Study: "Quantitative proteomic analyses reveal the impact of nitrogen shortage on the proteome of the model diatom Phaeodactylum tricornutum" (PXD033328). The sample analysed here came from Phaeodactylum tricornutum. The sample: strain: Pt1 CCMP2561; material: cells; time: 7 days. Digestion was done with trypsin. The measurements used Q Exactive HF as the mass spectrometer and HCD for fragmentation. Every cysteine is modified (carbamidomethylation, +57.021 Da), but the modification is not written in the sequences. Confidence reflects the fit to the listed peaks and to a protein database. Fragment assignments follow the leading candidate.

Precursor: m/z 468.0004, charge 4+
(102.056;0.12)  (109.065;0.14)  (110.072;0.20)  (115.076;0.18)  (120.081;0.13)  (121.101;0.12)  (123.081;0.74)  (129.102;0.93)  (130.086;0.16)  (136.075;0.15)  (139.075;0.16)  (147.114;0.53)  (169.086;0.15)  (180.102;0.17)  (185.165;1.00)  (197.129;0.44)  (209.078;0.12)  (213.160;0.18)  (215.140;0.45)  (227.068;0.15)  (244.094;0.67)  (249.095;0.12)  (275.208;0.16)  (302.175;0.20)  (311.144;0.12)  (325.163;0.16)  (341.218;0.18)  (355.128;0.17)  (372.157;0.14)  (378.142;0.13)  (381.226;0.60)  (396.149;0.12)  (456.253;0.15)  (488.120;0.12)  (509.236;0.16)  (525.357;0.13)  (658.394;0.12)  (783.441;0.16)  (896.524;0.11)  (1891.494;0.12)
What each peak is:
a2	185.17
y1-H2O	129.10
y1	147.11
imm. H	110.07
b2	213.16
b3	341.22
y2	275.21
y1-NH3	130.09
internal LEEH	509.24
y6	783.44
b4	456.25
y4	525.36
imm. E	102.06
y7	896.52
Plausible peptides:
* VIQDQIM[Oxidation]ELEEHIKK, probability 99%
Formula: C81H137N21O27S; Calculated monoisotopic mass: 1867.9713 Da; Protein match: Uncharacterized protein (PTTT1_LOCUS3640, A0A8J9X0G5); Observed mass: 1867.972 Da; Order not shown by the fragments: V1-I2, Q5-E8, H12-I13